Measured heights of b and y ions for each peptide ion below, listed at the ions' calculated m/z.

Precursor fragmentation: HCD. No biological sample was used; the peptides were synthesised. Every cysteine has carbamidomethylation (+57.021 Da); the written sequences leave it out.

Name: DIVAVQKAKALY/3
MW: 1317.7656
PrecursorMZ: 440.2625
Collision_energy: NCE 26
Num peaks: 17
182.081 132 y1
229.118 136 b2
295.165 42 y2
328.187 12 b3
347.218 4 y6++
366.202 5 y3
411.248 24 y7++
460.782 106 y8++
494.297 12 y4
496.300 265 y9++
545.835 999 y10++
565.334 42 y5
602.377 11 y11++
693.429 57 y6
821.488 48 y7
920.556 36 y8
991.594 5 y9

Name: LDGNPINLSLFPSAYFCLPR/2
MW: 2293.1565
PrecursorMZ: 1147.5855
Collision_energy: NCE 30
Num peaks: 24
175.119 16 y1
229.118 23 b2
272.172 107 y2
385.256 17 y3
400.183 90 b4
497.235 51 b5
545.286 49 y4
610.320 82 b6
692.355 76 y5
724.362 49 b7
837.446 85 b8
855.418 77 y6
924.479 35 b9
926.455 18 y7
947.998 22 y16++
1013.487 16 y8
1037.563 15 b10
1110.540 999 y9
1184.631 42 b11
1257.609 482 y10
1370.693 169 y11
1457.725 443 y12
1570.809 119 y13
1684.852 142 y14

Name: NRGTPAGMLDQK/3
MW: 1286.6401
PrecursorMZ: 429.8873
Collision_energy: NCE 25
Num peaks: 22
147.113 189 y1
215.114 75 b4++
252.145 74 y4++
263.640 413 b5++
271.151 24 b2
275.171 331 y2
299.159 114 b6++
317.665 61 y5++
327.670 126 b7++
328.173 111 b3
390.198 291 y3
393.190 19 b8++
429.220 999 b4
430.221 836 y8++
503.282 591 y4
597.310 438 b6
634.323 93 y5
654.332 452 b7
691.344 576 y6
762.381 135 y7
785.372 89 b8
859.434 17 y8

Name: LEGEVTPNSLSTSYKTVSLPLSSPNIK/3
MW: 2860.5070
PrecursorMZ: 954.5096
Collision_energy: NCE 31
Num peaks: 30
243.134 520 b2
260.197 30 y2
300.155 216 b3
429.198 218 b4
471.293 457 y4
528.266 26 b5
558.325 153 y5
629.314 30 b6
645.357 163 y6
726.367 22 b7
758.441 36 y7
855.493 883 y8
911.501 67 y17++
968.578 144 y9
1011.560 99 y19++
1055.609 337 y10
1068.581 32 y20++
1109.086 73 b21++
1117.107 999 y21++
1154.678 101 y11
1167.631 512 y22++
1217.165 168 y23++
1255.726 238 y12
1301.666 74 b25++
1310.197 199 y25++
1383.821 112 y13
1546.884 77 y14
1633.916 31 y15
1734.964 28 y16
1821.996 94 y17

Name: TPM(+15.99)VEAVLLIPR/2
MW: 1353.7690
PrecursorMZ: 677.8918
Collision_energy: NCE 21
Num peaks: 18
175.119 80 y1
272.172 999 y2
385.256 836 y3
445.212 372 b4
498.340 430 y4
574.254 237 b5
578.842 893 y10++
611.424 562 y5
627.368 827 y11++
645.291 98 b6
710.492 342 y6
744.360 110 b7
781.529 309 y7
857.444 340 b8
910.572 606 y8
970.528 562 b9
1009.640 254 y9
1083.612 511 b10

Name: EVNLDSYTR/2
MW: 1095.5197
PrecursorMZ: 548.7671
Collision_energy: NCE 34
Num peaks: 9
175.119 130 y1
229.118 156 b2
276.167 122 y2
343.161 121 b3
439.230 128 y3
526.262 766 y4
641.289 999 y5
754.373 381 y6
868.416 827 y7

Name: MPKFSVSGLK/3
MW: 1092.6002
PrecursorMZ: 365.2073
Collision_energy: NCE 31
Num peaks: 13
147.113 471 y1
159.113 23 y3++
202.629 53 y4++
260.197 181 y2
317.218 282 y3
357.195 18 b3
404.250 758 y4
433.261 148 y8++
481.787 124 y9++
503.319 134 y5
590.351 338 y6
737.419 999 y7
865.514 349 y8

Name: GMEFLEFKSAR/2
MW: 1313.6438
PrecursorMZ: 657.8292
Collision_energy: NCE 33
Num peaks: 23
175.119 162 y1
189.069 531 b2
246.156 57 y2
304.679 22 y5++
318.112 620 b3
333.188 290 y3
369.201 33 y6++
425.743 154 y7++
461.283 270 y4
465.180 157 b4
499.277 386 y8++
563.798 275 y9++
578.264 52 b5
608.352 616 y5
629.318 65 y10++
707.307 26 b6
737.394 999 y6
850.478 717 y7
854.375 11 b7
997.547 473 y8
1069.502 11 b9
1126.589 287 y9
1140.539 9 b10

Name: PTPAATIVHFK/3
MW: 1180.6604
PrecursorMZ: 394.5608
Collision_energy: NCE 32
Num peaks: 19
147.113 217 y1
199.108 601 b2
216.124 78 y3++
265.658 93 y4++
294.181 651 y2
296.160 69 b3
322.200 73 y5++
367.198 273 b4
372.724 61 y6++
431.240 999 y3
438.235 203 b5
443.761 33 y8++
492.287 196 y9++
530.309 752 y4
539.282 125 b6
643.393 320 y5
744.440 366 y6
815.477 405 y7
886.515 505 y8

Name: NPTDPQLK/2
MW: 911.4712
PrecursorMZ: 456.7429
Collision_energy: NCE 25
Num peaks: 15
147.113 102 y1
212.103 143 b2
243.158 66 y4++
260.197 130 y2
313.151 25 b3
351.195 15 y6++
388.255 36 y3
399.721 999 y7++
428.178 84 b4
485.308 747 y4
600.335 190 y5
653.289 16 b6
701.383 300 y6
766.373 24 b7
798.436 59 y7

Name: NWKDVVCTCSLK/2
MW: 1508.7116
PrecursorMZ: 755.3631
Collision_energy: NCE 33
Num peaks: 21
147.113 138 y1
260.197 64 y2
301.130 254 b2
347.229 111 y3
429.224 24 b3
451.713 12 b7++
507.260 140 y4
544.251 196 b4
605.302 422 y10++
608.307 186 y5
643.320 118 b5
698.342 82 y11++
742.388 61 b6
768.338 478 y6
867.406 513 y7
902.419 26 b7
966.475 368 y8
1081.502 999 y9
1163.497 11 b9
1209.597 516 y10
1250.529 17 b10

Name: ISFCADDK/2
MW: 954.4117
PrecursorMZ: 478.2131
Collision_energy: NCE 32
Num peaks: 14
147.113 64 y1
201.123 225 b2
262.140 273 y2
304.621 10 y5++
348.192 3 b3
377.167 134 y3
378.155 71 y6++
421.671 7 y7++
448.204 235 y4
508.222 2 b4
608.234 401 y5
694.286 3 b6
755.303 571 y6
842.335 999 y7